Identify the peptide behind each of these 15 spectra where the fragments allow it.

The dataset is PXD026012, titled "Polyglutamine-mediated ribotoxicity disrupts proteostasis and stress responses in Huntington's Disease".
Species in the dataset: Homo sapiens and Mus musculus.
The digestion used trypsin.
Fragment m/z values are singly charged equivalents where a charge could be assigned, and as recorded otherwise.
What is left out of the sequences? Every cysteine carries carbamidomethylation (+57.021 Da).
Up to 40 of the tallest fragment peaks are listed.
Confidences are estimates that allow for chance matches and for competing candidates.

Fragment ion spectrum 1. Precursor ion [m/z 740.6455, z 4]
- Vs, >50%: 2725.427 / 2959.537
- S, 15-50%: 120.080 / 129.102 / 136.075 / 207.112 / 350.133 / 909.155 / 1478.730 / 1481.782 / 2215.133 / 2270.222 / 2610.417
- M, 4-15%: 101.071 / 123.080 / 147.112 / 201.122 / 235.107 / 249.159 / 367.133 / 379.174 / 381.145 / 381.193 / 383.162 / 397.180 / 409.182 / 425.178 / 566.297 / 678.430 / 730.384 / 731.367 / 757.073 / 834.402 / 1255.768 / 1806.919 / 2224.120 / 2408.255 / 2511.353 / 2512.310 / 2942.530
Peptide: SFDVNKPGCEVDDLKGGVAGGSILKGVLK [possible, 60%] or anything else [possible, 40%]
Annotation:
120.080  Imm-F
129.102  y1-18
147.112  y1
207.112  a2
235.107  b2
350.133  b3
757.073  y23^3
909.155  y27^3
1255.768  y14
2511.353  y25
2610.417  y26
2725.427  y27
2959.537  prec

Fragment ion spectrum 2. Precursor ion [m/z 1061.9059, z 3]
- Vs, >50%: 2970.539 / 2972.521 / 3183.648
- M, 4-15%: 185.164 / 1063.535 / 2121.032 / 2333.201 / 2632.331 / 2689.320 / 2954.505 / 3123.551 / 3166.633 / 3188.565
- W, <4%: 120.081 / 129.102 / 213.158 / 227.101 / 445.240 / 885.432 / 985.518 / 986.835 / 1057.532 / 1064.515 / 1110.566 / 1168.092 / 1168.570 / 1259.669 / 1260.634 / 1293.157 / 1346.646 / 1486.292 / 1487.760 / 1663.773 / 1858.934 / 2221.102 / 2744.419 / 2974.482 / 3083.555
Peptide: VIPELNGKLTGMAFRVPTPNVSVVDLTCR [possible, 60%] or anything else [possible, 40%]
Annotation:
120.081  Imm-F
185.164  a2
213.158  b2
1110.566  y20^2
1259.669  y23^2
1486.292  y27^2
2333.201  y21
2632.331  y24
2954.505  y27-17

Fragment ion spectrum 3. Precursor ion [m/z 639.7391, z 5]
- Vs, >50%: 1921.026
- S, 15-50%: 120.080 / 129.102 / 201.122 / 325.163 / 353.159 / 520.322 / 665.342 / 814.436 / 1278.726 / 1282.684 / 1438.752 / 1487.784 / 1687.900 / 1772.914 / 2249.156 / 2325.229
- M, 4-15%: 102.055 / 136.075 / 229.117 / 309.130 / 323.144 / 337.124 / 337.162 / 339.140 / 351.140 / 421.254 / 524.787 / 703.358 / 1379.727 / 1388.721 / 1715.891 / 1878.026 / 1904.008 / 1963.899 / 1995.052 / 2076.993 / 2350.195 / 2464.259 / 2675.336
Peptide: HGLLVPNNTTDQELQHIRNSLPDSVQIR [possible, 60%] or anything else [possible, 40%]
Annotation:
102.055  Imm-E
421.254  b4
520.322  b5
814.436  y7
2249.156  y19
2350.195  y20
2464.259  y21
2675.336  y23

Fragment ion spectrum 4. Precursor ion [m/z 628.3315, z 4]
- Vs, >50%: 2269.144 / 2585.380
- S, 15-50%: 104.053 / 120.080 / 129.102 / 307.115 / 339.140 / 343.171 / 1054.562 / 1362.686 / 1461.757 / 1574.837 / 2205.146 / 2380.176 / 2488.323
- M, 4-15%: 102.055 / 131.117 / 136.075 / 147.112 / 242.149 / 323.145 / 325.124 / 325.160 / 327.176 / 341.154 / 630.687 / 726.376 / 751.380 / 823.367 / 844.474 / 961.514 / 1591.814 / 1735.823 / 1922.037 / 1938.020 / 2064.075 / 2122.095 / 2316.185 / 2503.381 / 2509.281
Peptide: LQM(ox)EAPHIIVGTPGRVFDMLNR [probable, 90%]
Annotation:
102.055  Imm-E
104.053  Imm-M
120.080  Imm-F
242.149  b2
823.367  b7
844.474  y15^2
961.514  y17^2
1362.686  y12
1461.757  y13
1574.837  y14
1922.037  y17
2122.095  y19
2205.146  y20-64
2269.144  y20
2380.176  y21-17

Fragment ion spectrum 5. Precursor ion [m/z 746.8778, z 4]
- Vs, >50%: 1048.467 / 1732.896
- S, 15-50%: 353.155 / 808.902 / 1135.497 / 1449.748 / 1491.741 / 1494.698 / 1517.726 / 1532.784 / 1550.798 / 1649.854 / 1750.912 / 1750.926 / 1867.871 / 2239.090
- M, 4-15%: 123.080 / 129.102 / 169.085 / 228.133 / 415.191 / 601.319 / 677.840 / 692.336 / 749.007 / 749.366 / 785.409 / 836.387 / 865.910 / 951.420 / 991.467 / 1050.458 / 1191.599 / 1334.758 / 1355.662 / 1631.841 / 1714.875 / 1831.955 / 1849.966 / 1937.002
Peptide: LKTNHIGHTGYLNTVTVSPDGSLCASGGK [probable, 90%]
Annotation:
129.102  y1-18
228.133  LN internal
353.155  TNH internal
692.336  y7
836.387  y9
951.420  y10
1048.467  y11
1135.497  y12
1449.748  b13
1517.726  y16-18
1532.784  b14-18
1550.798  b14
1631.841  b15-18
1649.854  b15
1732.896  b16-18
1750.926  b16
1831.955  b17-18
1849.966  b17
1937.002  b18

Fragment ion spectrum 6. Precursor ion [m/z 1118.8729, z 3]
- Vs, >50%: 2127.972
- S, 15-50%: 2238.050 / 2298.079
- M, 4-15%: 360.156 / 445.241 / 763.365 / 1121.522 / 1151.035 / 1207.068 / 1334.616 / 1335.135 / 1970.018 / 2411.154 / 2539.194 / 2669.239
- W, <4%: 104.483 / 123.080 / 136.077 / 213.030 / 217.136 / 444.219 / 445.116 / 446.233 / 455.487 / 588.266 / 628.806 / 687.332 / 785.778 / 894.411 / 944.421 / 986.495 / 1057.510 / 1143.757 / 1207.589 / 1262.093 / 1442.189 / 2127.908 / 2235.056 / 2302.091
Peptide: LMDLDVEQLGIPEQEYSCVIKMPSGEFAR [probable, 90%]
Annotation:
136.077  Imm-Y
217.136  a2
360.156  b3
588.266  b5
687.332  b6
763.365  y7
894.411  y8
944.421  b8
1057.510  b9
1334.616  y23^2
2127.972  y18
2298.079  y20
2411.154  y21
2539.194  y22

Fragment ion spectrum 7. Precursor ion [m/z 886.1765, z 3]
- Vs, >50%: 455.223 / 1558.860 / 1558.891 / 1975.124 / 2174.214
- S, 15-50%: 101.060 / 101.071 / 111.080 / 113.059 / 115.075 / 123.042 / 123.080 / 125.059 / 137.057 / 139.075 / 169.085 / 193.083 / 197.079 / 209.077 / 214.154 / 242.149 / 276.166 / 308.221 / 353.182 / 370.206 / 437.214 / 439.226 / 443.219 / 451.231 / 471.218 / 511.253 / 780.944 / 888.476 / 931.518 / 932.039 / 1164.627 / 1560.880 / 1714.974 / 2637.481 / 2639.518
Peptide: QIQIAQLFGVPVVVALNVFKTDTR [probable, 90%]
Annotation:
101.071  a1
214.154  a2
242.149  b2
276.166  y2
353.182  b3-17
370.206  b3
931.518  y17^2
1164.627  y10
1558.891  y14
1714.974  y16
1975.124  y18
2174.214  y20

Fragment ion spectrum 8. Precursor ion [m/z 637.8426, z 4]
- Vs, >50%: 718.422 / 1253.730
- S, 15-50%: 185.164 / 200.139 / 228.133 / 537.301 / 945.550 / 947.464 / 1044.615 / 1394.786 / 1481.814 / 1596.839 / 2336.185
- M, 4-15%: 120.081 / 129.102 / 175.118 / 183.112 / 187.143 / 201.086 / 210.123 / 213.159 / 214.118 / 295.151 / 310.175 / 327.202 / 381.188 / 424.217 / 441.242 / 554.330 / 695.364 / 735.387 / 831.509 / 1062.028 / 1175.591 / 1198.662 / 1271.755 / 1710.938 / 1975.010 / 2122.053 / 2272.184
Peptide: VITIM(ox)QNPRQYKIPDWFLNR [probable, 90%]
Annotation:
120.081  Imm-F
175.118  y1
185.164  a2
213.159  b2
735.387  y5
947.464  y7
1975.010  y15
2122.053  y16
2272.184  y18-64
2336.185  y18

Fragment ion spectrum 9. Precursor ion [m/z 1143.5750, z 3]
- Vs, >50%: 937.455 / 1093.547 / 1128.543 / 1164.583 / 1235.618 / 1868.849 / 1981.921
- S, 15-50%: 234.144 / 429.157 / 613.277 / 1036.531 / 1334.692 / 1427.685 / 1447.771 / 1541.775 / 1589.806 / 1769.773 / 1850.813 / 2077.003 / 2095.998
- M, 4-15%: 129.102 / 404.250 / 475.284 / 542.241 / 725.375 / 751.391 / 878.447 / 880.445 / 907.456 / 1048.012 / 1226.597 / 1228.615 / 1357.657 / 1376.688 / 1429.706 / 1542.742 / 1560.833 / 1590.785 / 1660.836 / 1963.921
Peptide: DFIKNM(ox)ITGTSQADCAVLIVAAGVGEFEAGISK [confident, 99%]
Annotation:
129.102  y1-18
234.144  y2
404.250  y4
475.284  y5
751.391  y7
878.447  b7
880.445  y8
937.455  y9
1036.531  y10
1048.012  b19^2
1093.547  y11
1164.583  y12
1235.618  y13
1334.692  y14
1447.771  y15
1560.833  y16
1769.773  b16
1850.813  b17-18
1868.849  b17
1963.921  b18-18
1981.921  b18
2077.003  b19-18

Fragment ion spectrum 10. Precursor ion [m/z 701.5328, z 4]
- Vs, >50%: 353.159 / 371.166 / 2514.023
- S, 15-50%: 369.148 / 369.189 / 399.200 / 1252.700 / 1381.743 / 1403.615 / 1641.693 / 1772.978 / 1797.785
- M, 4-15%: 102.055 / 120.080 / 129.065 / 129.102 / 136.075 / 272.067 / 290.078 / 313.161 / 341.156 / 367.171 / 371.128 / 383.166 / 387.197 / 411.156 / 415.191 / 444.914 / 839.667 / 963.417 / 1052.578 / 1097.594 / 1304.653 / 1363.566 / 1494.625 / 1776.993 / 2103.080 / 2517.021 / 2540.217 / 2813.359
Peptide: ECPSDECGAGVFMGSHFDRHYCGK [possible, 60%] or anything else [possible, 40%]
Annotation:
102.055  a1
120.080  Imm-F
129.102  y1-18
136.075  Imm-Y
272.067  b2-18
290.078  b2
963.417  y17^2
1494.625  y12
1641.693  y13
1797.785  y15
2514.023  y22

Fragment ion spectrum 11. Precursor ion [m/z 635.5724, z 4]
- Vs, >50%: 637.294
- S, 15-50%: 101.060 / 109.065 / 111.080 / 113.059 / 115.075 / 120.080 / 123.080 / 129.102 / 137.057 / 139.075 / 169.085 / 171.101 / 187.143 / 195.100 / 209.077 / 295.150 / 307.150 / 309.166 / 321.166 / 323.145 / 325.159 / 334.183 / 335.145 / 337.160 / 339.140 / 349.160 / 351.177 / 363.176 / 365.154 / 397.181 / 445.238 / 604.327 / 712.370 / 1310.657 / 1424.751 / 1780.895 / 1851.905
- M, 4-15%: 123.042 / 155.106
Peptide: TIAECLADELINAAKGSSNSYAIK [possible, 60%] or anything else [possible, 40%]
Annotation:
129.102  y1-18
187.143  a2
712.370  y14^2
1310.657  y13
1780.895  y17

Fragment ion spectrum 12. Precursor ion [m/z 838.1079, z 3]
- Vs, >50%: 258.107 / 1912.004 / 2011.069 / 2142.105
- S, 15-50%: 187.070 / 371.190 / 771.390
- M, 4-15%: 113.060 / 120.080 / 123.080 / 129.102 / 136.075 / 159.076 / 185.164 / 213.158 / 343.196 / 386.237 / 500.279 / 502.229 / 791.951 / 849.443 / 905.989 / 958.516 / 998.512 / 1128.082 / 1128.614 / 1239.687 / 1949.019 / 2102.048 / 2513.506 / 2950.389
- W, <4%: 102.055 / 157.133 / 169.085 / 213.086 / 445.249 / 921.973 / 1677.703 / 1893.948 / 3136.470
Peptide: DAALMVTNDGATILKNIGVDNPAAK [probable, 90%]
Annotation:
129.102  y1-18
159.076  a2
187.070  b2
258.107  b3
343.196  a4
371.190  b4
386.237  y4
500.279  y5
502.229  b5
771.390  y8
905.989  y18^2
998.512  y10
1239.687  y12
1912.004  y19
2011.069  y20
2142.105  y21

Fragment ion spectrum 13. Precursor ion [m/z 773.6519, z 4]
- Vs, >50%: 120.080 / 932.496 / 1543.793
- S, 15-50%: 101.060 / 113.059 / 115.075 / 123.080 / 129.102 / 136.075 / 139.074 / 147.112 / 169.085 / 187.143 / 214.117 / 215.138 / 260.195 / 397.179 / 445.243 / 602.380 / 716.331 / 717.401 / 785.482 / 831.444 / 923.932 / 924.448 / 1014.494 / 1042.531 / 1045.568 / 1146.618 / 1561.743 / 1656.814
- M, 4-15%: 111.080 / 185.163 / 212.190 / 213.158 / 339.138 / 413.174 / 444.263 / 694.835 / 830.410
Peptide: SSFGPVGLDKMLVDDIGDVTITNDGATILK [probable, 90%]
Annotation:
120.080  Imm-F
129.102  y1-18
147.112  y1
185.163  LV-28 internal
187.143  y3^2
213.158  LV internal
215.138  TI internal
260.195  y2
602.380  y6
717.401  y7
831.444  y8
923.932  b18^2
932.496  y9
1045.568  y10
1146.618  y11
1561.743  b15
1656.814  b16-18

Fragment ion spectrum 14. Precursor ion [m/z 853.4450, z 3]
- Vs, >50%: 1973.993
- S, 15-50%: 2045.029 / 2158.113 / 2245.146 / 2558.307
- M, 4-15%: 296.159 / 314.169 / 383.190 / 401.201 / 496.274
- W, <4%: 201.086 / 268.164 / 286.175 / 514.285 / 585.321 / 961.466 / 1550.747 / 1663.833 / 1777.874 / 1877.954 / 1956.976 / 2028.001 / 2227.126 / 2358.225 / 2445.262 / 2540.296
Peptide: (ac)-ASLSLAPVNIFKAGADEERAETAR [probable, 90%]
Annotation:
201.086  b2
268.164  APV internal
286.175  a3
296.159  b3-18
314.169  b3
383.190  b4-18
401.201  b4
496.274  b5-18
514.285  b5
585.321  b6
961.466  y8
1550.747  y14
1663.833  y15
1777.874  y16
1956.976  y18-17
1973.993  y18
2028.001  y19-17
2045.029  y19
2158.113  y20
2227.126  y21-18
2245.146  y21
2358.225  y22
2445.262  y23
2558.307  prec

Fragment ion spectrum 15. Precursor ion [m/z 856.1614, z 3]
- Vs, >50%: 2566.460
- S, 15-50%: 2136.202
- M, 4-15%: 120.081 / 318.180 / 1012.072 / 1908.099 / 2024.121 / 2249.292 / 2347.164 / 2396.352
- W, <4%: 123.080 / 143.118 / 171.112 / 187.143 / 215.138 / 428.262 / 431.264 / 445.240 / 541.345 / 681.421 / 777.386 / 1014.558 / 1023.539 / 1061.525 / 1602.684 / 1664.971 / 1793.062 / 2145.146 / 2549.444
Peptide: GLFIIDDKGILRQITINDLPVGR [probable, 85%] or anything else [unlikely, 15%]
Annotation:
120.081  Imm-F
143.118  a2
171.112  b2
318.180  b3
428.262  y4
431.264  b4
541.345  y5
1012.072  y18^2
1664.971  y15
1793.062  y16
1908.099  y17
2136.202  y19
2249.292  y20
2396.352  y21
2566.460  prec